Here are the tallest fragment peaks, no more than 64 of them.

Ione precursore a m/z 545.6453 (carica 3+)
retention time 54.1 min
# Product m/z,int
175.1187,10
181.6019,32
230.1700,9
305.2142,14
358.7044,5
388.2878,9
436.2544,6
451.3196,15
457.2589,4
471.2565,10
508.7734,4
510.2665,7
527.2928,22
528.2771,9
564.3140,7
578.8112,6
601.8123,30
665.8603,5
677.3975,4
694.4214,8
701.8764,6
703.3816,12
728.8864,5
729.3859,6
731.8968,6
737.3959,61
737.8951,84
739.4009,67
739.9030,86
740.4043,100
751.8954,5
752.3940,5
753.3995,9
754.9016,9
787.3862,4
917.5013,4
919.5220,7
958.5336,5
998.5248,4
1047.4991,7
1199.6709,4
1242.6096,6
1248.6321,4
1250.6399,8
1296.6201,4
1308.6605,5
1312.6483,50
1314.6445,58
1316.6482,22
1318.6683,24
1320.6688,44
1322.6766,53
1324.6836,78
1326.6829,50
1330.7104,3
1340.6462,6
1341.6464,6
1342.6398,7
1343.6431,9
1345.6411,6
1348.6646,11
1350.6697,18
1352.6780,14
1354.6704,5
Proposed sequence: (+304.21)-MQILEGWK(+304.21) + a sodium ion in place of a proton (+21.982 Da) (site open) (40%)
Observed mass: 1633.914 Da
Peak labels: 305.2142 tag ion | 436.2544 b(1) | 451.3196 y(1) | 471.2565 y(5)-NH3 2+ | 564.3140 b(2) | 677.3975 b(3) | 694.4214 y(3) | 958.5336 y(5) | 998.5248 b(6) | 1199.6709 y(7)

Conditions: Sample: Mus musculus. Conditions of this sample: multiplex: pooled TMTpro-16plex channels of mixed experimental conditions. Protein cleavage by trypsin. How were the spectra acquired? On Orbitrap Eclipse, using HCD.